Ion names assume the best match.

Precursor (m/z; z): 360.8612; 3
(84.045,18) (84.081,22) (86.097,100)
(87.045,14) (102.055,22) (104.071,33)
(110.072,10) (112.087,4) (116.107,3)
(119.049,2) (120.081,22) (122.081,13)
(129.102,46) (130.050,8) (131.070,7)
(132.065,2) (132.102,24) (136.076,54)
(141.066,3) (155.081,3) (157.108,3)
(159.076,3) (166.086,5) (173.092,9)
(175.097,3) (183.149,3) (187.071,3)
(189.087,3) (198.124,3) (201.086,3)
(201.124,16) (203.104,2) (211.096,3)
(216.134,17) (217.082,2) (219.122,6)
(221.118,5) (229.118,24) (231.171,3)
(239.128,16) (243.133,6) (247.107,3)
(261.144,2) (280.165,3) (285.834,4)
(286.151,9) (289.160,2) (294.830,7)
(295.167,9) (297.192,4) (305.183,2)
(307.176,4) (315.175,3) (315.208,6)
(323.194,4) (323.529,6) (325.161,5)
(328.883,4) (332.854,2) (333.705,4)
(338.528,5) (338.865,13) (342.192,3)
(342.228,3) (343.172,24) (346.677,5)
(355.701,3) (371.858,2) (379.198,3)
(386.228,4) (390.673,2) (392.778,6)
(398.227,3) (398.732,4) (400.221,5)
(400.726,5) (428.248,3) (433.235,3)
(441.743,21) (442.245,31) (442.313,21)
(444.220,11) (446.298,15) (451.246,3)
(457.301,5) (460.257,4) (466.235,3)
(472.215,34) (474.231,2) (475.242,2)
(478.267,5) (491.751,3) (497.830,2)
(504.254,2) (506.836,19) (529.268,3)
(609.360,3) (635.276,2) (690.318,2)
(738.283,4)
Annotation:
y1	132.102
y2	231.171
y4	446.298
y5	609.360
y5(2+)	305.183
b2	286.151
b3	343.172
b4	472.215
b5	635.276
b8(2+)	475.242
b3-18	325.161
b8-18(2+)	466.235
a3	315.175
a4	444.220
YSK internal	379.198
YSKV internal	478.267
imm. E-18	84.045
imm. K-17	84.081
imm. L/I	86.097
imm. E	102.055
imm. R-17	112.087
imm. Y	136.076
ID: REGEYSKVL (confident)
Molecular formula: C47H77N13O16; Intensity explained: 40%; Protein match: Large ribosomal subunit protein uL14m (MRPL14, Q6P1L8); Residues: 130-138; Species: Homo sapiens; Observed mass: 1079.562 Da; Order not shown by the fragments: R1-E2, S6-K7

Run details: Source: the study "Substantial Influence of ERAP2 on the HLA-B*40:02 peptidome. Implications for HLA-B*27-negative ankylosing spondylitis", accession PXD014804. Source species: Homo sapiens. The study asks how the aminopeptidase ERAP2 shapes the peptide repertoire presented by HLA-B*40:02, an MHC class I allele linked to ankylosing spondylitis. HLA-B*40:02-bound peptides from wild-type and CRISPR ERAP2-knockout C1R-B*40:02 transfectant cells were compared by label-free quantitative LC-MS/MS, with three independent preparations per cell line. Recorded for this sample: strain: HMy2.C1R transfected with HLA-B*40:02; material: B lymphoblastoid cells; extract: HLA class I-bound peptides (W6/32 immunoaffinity, acid elution). Was there a digestion step? No, the peptides were measured without protease treatment. The instrument was Q Exactive, and the fragmentation method was HCD.